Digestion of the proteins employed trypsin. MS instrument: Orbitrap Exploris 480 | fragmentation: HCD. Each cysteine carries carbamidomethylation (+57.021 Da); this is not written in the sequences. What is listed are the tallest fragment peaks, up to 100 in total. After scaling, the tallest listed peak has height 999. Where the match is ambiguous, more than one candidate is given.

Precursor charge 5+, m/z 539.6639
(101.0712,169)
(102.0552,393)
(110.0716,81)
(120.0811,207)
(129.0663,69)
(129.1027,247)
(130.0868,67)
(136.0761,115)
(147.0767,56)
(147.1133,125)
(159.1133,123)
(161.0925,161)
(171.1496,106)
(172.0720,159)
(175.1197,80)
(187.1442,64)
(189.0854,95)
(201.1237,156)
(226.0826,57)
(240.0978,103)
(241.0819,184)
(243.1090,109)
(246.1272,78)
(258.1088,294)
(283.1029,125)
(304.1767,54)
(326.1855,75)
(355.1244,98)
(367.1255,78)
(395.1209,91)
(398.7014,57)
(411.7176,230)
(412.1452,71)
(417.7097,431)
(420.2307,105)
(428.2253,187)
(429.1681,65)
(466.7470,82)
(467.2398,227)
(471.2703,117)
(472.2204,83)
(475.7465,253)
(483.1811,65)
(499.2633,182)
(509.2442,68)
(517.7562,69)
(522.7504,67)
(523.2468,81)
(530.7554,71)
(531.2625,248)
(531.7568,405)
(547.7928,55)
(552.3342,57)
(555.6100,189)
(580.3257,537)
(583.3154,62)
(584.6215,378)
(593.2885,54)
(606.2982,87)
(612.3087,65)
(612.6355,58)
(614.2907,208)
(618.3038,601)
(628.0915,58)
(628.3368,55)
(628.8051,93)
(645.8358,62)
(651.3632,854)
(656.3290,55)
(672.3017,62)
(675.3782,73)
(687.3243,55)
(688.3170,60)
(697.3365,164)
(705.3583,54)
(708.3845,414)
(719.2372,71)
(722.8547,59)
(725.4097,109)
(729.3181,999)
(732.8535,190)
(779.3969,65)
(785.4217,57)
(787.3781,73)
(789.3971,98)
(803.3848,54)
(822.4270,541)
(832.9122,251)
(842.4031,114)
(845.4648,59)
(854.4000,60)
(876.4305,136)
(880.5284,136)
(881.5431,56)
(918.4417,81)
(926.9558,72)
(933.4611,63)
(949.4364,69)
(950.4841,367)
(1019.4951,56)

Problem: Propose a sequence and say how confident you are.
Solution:
- RVGDADDITSSLAHAHVDWRETDK, 99%

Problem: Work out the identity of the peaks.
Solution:
147.1133 → y1
417.7097 → y6^2+
949.4364 → y7
593.2885 → y9^2+
628.8051 → y10^2+
697.3365 → y11^2+
732.8535 → y12^2+
789.3971 → y13^2+
832.9122 → y14^2+
555.6100 → y14^3+
876.4305 → y15^2+
584.6215 → y15^3+
926.9558 → y16^2+
618.3038 → y16^3+
428.2253 → b4
499.2633 → b5
614.2907 → b6
729.3181 → b7
842.4031 → b8
129.1027 → y1-H2O
130.0868 → y1-NH3
918.4417 → y16-NH3^2+
120.0811 → b2-NH3^2+
471.2703 → a5
102.0552 → immonium E
110.0716 → immonium H

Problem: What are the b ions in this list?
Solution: b4, b5, b6, b7 and b8.

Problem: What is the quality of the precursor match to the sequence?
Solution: The calculated m/z equals 539.6632; accordingly, the error equals +1.4 ppm.

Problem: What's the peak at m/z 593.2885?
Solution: The signal at m/z 593.2885 corresponds to y9^2+, namely the last 9 residues (HVDWRETDK), charge 2+.

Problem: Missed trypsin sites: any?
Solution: Missed sites: 2, after R1 and R20.